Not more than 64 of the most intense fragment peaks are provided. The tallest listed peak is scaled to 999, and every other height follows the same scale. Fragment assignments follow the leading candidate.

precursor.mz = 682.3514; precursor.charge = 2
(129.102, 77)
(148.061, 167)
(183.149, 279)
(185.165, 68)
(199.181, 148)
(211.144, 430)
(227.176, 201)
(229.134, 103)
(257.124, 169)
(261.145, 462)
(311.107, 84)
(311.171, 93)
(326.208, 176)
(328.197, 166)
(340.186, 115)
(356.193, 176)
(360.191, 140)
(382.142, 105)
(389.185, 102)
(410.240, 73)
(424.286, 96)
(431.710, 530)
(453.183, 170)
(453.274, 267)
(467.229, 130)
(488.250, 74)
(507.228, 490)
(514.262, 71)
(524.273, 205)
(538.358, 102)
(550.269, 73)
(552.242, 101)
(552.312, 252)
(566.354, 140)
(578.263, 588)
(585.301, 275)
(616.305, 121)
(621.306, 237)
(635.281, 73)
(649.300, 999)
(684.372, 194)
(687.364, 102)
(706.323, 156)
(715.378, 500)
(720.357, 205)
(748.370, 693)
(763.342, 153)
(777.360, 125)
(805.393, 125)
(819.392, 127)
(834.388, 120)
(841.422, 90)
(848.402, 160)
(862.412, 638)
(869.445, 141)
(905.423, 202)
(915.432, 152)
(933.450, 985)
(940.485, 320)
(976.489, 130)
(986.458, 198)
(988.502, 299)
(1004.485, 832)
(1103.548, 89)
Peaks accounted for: {"148.06": "y1", "261.15": "y2", "356.19": "b5", "552.31": "b7", "715.38": "b8", "862.41": "b9", "933.45": "b10", "1004.49": "b11", "1103.55": "b12", "915.43": "b10-H2O", "940.49": "b11-CH4SO", "129.10": "a2", "328.20": "a5", "976.49": "a11", "257.12": "int(GAGA)", "360.19": "int(PVY)", "382.14": "int(YM[+15.9949]A)", "389.19": "int(M[+15.9949]AAV)", "453.18": "int(YM[+15.9949]AA)", "507.23": "int(PVYM[+15.9949])", "578.26": "int(PVYM[+15.9949]A)", "649.30": "int(PVYM[+15.9949]AA)"}
Sequences that fit:
1. VGAGAPVYM[+15.9949]AAVLE (confidence 0.99)
Backbone bonds with an ion: 8 of 13
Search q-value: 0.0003
Cleavage: one end was not made by the enzyme
Residues whose order the peaks leave open: V1-A5, P6-V7

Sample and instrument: The sample was sourced from Mus musculus. Dentaries cleaned, crushed, HCl-demineralised; pellet resuspended in ammonium bicarbonate/DTT/urea, trypsin digested; nano-LC C18 120 min gradient on Q Exactive, DDA top-10, label-free spectral counting. Sample conditions: strain: CBB6F1; material: mandible (dentary); genotype: wild type; treatment: post-mortem at 21 °C; time: 24 h post-mortem. Enzyme used for proteolysis: trypsin. MS used: Q Exactive.